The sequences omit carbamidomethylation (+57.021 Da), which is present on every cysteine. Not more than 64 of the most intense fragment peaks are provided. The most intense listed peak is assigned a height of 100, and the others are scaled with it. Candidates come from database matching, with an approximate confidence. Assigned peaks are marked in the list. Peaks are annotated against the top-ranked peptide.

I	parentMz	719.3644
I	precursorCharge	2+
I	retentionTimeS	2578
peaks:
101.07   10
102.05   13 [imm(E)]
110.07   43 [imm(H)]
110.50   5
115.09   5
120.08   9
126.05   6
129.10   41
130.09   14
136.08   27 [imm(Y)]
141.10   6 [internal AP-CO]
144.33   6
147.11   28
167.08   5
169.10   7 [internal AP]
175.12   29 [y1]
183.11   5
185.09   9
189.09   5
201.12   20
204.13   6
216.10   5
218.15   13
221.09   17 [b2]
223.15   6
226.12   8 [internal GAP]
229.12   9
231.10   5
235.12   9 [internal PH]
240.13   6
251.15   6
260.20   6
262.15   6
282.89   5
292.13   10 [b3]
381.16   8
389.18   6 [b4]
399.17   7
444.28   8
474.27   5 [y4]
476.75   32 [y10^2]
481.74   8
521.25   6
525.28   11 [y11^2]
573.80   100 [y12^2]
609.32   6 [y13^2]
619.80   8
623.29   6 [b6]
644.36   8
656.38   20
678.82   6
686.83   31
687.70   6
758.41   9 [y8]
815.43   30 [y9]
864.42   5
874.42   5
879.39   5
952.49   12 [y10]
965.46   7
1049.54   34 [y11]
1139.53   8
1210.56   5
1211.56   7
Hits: {"YGAPPHGGGGIGLER": 0.99}
Modifications: none
Intensity explained: 51%
Bond coverage: 8 of 14
From protein: Aspartate--tRNA ligase, cytoplasmic (DARS1, A0A671XKG4)
Protein positions: 491-505
Stretches of unproven order: Y1-G2, G8-I11, G12-E14

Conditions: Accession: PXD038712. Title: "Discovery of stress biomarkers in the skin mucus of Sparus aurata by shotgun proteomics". This sample is of Sparus aurata origin. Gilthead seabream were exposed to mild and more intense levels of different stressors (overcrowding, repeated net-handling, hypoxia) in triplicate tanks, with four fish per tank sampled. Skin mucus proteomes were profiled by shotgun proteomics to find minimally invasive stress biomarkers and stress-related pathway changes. Sample conditions: material: skin mucus; treatment: hypoxia. Digestion enzyme: trypsin. Analysis was carried out on Q Exactive.